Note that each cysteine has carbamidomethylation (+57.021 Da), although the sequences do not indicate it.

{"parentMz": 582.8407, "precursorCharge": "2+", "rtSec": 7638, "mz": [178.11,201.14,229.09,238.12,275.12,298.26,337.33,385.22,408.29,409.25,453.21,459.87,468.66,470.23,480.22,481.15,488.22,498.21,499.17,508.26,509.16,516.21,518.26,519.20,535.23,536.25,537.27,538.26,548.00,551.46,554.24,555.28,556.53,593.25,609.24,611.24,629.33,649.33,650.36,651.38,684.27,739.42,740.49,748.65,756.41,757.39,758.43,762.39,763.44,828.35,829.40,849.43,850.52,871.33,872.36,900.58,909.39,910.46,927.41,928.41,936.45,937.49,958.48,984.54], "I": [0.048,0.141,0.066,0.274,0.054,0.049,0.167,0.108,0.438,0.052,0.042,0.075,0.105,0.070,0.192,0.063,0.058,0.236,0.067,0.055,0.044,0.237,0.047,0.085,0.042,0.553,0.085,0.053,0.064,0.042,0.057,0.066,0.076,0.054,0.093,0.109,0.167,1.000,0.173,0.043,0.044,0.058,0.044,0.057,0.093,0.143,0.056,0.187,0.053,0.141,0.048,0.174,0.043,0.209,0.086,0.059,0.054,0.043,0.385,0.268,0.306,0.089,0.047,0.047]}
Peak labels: {"238.12": "y2 +GR[Label:13C(6)]", "337.33": "y3 +V", "408.29": "y4 +A", "536.25": "y5 +Q", "649.33": "y6 +L", "762.39": "y7 +L", "849.43": "y8 +S", "936.45": "y9 +S", "468.66": "y9^2+", "229.09": "b2 +DL", "516.21": "b5 +SSL", "629.33": "b6 +L", "757.39": "b7 +Q", "828.35": "b8 +A", "927.41": "b9 +V", "984.54": "b10 +G", "518.26": "y5-H2O", "519.20": "y5-NH3", "385.22": "b4-H2O", "498.21": "b5-H2O", "611.24": "b6-H2O", "739.42": "b7-H2O", "909.39": "b9-H2O", "201.14": "a2", "488.22": "a5", "409.25": "y4 M+1", "499.17": "b5-H2O M+1", "537.27": "y5 M+1", "650.36": "y6 M+1", "758.43": "b7 M+1", "763.44": "y7 M+1", "829.40": "b8 M+1", "850.52": "y8 M+1", "928.41": "b9 M+1", "937.49": "y9 M+1"}
Proposed peptide: DLSSLLQAVGR[Label:13C(6)]
Match confidence: confident
Molecular formula: C43[13C]6H87N15O17
Precursor error: +5.4 ppm
Backbone bonds with an ion: 9 of 10
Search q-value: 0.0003
Source protein: Exportin-6 (XPO6, Q96QU8)
Protein positions: 556-566
Species: Homo sapiens
Precursor neutral mass: 1163.667 Da

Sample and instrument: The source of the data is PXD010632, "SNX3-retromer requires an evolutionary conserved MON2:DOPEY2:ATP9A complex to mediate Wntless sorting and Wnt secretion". Species of origin: Homo sapiens. Sample conditions: strain: RPE-1; material: cell lysate; extract: GFP nanotrap immunoprecipitation; silac channels: GFP (light), GFP-SNX3 (medium), GFP-SNX12 (heavy). The protease used was trypsin. Fragmentation: CID; instrument: LTQ Orbitrap Velos. Fragment m/z values are accurate only to about 0.5.